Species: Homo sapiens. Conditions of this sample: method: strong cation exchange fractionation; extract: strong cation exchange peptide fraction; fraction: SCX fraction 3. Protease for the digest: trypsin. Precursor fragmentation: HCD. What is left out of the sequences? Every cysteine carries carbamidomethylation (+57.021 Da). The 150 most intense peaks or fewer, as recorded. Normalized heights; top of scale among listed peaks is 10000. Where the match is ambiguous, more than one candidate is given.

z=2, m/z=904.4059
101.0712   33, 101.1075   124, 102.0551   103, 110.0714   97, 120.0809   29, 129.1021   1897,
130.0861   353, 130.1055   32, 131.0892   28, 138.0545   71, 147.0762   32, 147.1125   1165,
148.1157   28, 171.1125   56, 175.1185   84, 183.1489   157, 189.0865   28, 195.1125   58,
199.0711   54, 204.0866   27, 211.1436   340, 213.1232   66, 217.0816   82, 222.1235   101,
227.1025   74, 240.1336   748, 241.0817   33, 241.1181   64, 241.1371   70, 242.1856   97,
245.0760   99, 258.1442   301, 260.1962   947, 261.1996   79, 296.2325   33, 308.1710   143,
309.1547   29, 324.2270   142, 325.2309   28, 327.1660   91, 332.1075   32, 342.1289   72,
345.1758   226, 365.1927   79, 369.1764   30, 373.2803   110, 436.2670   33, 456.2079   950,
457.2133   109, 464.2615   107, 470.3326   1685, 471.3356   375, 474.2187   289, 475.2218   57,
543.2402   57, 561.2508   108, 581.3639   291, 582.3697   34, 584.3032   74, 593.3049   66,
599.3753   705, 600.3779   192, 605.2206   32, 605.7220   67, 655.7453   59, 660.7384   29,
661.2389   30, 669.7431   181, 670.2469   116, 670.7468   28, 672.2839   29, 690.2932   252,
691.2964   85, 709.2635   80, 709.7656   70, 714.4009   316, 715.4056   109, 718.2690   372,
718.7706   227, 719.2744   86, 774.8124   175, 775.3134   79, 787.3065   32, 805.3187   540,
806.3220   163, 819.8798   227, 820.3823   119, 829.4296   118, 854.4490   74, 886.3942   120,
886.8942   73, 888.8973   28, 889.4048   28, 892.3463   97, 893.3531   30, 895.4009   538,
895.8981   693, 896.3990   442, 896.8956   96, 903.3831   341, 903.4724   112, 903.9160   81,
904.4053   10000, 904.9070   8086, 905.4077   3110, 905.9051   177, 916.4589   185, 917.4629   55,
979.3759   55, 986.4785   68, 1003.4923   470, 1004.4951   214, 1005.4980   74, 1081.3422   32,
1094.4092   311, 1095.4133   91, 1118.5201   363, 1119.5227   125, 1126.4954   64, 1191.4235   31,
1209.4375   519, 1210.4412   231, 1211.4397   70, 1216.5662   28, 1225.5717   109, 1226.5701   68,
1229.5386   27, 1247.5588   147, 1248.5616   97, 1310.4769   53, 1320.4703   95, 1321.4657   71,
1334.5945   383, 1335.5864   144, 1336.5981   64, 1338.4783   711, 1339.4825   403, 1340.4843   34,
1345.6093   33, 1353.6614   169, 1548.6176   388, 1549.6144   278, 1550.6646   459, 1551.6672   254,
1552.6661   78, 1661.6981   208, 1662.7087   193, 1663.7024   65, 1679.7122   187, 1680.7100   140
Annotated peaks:
147.1125 → y1
260.1962 → y2
373.2803 → y3
470.3326 → y4
599.3753 → y5
714.4009 → y6
829.4296 → y7
916.4589 → y8
1003.4923 → y9
1118.5201 → y10
1247.5588 → y11
1334.5945 → y12
1550.6646 → y14
1679.7122 → y15
258.1442 → b2
345.1758 → b3
474.2187 → b4
561.2508 → b5
690.2932 → b6
805.3187 → b7
892.3463 → b8
979.3759 → b9
1094.4092 → b10
1209.4375 → b11
605.2206 → b11++
1338.4783 → b12
669.7431 → b12++
718.2690 → b13++
1548.6176 → b14
774.8124 → b14++
1661.6981 → b15
129.1021 → y1-H2O
130.0861 → y1-NH3
242.1856 → y2-H2O
581.3639 → y5-H2O
240.1336 → b2-H2O
241.1181 → b2-NH3
327.1660 → b3-H2O
456.2079 → b4-H2O
543.2402 → b5-H2O
672.2839 → b6-H2O
787.3065 → b7-H2O
1191.4235 → b11-H2O
1320.4703 → b12-H2O
660.7384 → b12-H2O++
709.2635 → b13-H2O++
101.1075 → a1
1310.4769 → a12
895.4009 → parent-H2O++
895.8981 → parent-NH3++
904.4053 → parent++
183.1489 → internal-PL-CO
189.0865 → internal-ES-CO
199.0711 → internal-ES-H2O
211.1436 → internal-PL
217.0816 → internal-ES
227.1025 → internal-EP
245.0760 → internal-ED
324.2270 → internal-PLI
332.1075 → internal-SED
342.1289 → internal-DEP
102.0551 → imm(E)
130.1055 → y1-H2O isotope
131.0892 → y1-NH3 isotope
148.1157 → y1 isotope
241.1371 → b2-H2O isotope
261.1996 → y2 isotope
325.2309 → internal-PLI isotope
457.2133 → b4-H2O isotope
471.3356 → y4 isotope
475.2218 → b4 isotope
582.3697 → y5-H2O isotope
600.3779 → y5 isotope
661.2389 → b12-H2O++ isotope
670.2469 → b12++ isotope
670.7468 → b12++ 2nd isotope
691.2964 → b6 isotope
709.7656 → b13-H2O++ isotope
715.4056 → y6 isotope
718.7706 → b13++ isotope
719.2744 → b13++ 2nd isotope
775.3134 → b14++ isotope
806.3220 → b7 isotope
893.3531 → b8 isotope
896.3990 → parent-NH3++ isotope
896.8956 → parent-NH3++ 2nd isotope
904.9070 → parent++ isotope
905.4077 → parent++ 2nd isotope
905.9051 → parent++ 3rd isotope
917.4629 → y8 isotope
1004.4951 → y9 isotope
1005.4980 → y9 2nd isotope
1095.4133 → b10 isotope
1119.5227 → y10 isotope
1210.4412 → b11 isotope
1211.4397 → b11 2nd isotope
1248.5616 → y11 isotope
1321.4657 → b12-H2O isotope
1335.5864 → y12 isotope
1336.5981 → y12 2nd isotope
1339.4825 → b12 isotope
1340.4843 → b12 2nd isotope
1549.6144 → b14 isotope
1551.6672 → y14 isotope
1552.6661 → y14 2nd isotope
1662.7087 → b15 isotope
1663.7024 → b15 2nd isotope
1680.7100 → y15 isotope
Peptide: KESESEDSSDDEPLIK
Estimated confidence: 99%
Not ruled out: none in contention
Elemental formula: C73H118N18O35; Mass error: -1.9 ppm; Cleavages seen: 15 of 15; From protein: Protein DEK (DEK, P35659); Residues: 299-314; Precursor neutral mass: 1806.797 Da; Stretches of unproven order: none